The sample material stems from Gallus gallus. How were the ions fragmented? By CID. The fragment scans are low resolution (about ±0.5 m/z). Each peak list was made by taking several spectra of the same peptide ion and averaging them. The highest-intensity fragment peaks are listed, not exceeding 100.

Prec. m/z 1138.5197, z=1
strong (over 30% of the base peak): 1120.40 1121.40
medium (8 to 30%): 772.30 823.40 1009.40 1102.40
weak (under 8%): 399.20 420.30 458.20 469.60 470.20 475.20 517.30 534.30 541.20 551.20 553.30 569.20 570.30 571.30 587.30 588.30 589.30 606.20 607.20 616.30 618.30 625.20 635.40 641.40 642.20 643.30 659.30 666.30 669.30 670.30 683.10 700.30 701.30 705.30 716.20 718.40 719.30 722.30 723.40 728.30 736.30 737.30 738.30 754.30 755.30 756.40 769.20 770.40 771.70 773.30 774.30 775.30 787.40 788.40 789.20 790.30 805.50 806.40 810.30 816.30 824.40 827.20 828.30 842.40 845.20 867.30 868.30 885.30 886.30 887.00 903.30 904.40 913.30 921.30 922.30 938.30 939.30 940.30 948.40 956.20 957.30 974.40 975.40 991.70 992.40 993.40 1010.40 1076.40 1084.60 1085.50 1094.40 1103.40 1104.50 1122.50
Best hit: EWTSTNAMAK 0.99
Modifications: none; Theoretical neutral mass: 1137.5125 Da; Explained intensity: 44%; Backbone bonds with an ion: 4 of 9; Protein: Ovalbumin-related protein Y (SERPINB14B, P01014); Protein's organism: Gallus gallus
Peak annotations: 534.30 (y5), 722.30 (y7), 723.40 (y7 13C), 772.30 (b7-18), 773.30 (b7-18 13C), 823.40 (y8), 824.40 (y8 13C), 974.40 (b9-18), 1009.40 (y9), 1010.40 (y9 13C), 1120.40 (parent-18)